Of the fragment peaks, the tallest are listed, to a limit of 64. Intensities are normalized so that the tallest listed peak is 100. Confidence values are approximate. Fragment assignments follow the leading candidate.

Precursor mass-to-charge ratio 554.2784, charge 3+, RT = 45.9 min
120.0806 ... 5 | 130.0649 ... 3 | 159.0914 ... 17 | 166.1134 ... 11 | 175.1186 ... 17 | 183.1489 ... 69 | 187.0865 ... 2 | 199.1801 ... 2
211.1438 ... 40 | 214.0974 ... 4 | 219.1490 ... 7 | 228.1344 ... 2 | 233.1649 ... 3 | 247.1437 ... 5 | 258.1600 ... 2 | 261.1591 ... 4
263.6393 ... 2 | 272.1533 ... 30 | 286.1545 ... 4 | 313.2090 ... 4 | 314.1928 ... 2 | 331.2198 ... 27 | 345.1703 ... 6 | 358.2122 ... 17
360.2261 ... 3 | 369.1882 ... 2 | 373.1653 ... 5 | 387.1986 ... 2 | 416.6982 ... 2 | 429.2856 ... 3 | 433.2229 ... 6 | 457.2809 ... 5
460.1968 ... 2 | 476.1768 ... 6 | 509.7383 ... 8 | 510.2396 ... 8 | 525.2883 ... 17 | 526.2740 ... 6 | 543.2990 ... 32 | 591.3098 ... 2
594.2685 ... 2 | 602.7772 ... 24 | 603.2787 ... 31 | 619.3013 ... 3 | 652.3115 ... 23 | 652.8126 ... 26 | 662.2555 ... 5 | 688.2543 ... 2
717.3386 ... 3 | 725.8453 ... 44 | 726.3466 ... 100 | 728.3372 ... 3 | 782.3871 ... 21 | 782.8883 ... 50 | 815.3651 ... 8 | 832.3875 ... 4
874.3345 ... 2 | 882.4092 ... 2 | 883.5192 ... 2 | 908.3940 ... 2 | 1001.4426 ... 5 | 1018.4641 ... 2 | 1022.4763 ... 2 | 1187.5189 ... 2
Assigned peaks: Imm-F = 120.0806, Imm-W = 159.0914, y2++ = 166.1134, y1 = 175.1186, a2 = 183.1489, b2 = 211.1438, FV-CO internal = 219.1490, LF-CO internal = 233.1649, FV internal = 247.1437, VW-CO internal = 258.1600, LF internal = 261.1591, y4-NH3++ = 263.6393, y4++ = 272.1533, VW internal = 286.1545, y2-H2O = 313.2090, y2-NH3 = 314.1928, y2 = 331.2198, WW-CO internal = 345.1703, b3 = 358.2122, LFV internal = 360.2261, PDR internal = 369.1882, WW internal = 373.1653, y7++ = 416.6982, a4 = 429.2856, FVW internal = 433.2229, b4 = 457.2809, WWS internal = 460.1968, WSSD internal = 476.1768, y8++ = 509.7383, y8++ iso1 = 510.2396, y4-H2O = 525.2883, y4-NH3 = 526.2740, y4 = 543.2990, y9-NH3++ = 594.2685, y9++ = 602.7772, y9++ iso1 = 603.2787, FVWW internal = 619.3013, y10++ = 652.3115, y10++ iso1 = 652.8126, y11-NH3++ = 717.3386, y11++ = 725.8453, y6-NH3 = 728.3372, y12++ = 782.3871, y7-NH3 = 815.3651, y7 = 832.3875, y8-NH3 = 1001.4426, y8 = 1018.4641, y9-NH3 = 1187.5189
Possible sequences: {"PLFVWWSSDPDRR": 0.99}
Mods: none
Molecular formula: C78H109N21O20
Calculated mass: 1659.8158 Da
Share of listed intensity explained: 76%
Order not shown by the fragments: S7-D9, P10-D11

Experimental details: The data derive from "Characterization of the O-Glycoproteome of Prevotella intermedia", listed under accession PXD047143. The analysed material came from Prevotella intermedia ATCC 25611 = DSM 20706. The protease used was trypsin. Recorded on Orbitrap Fusion Lumos.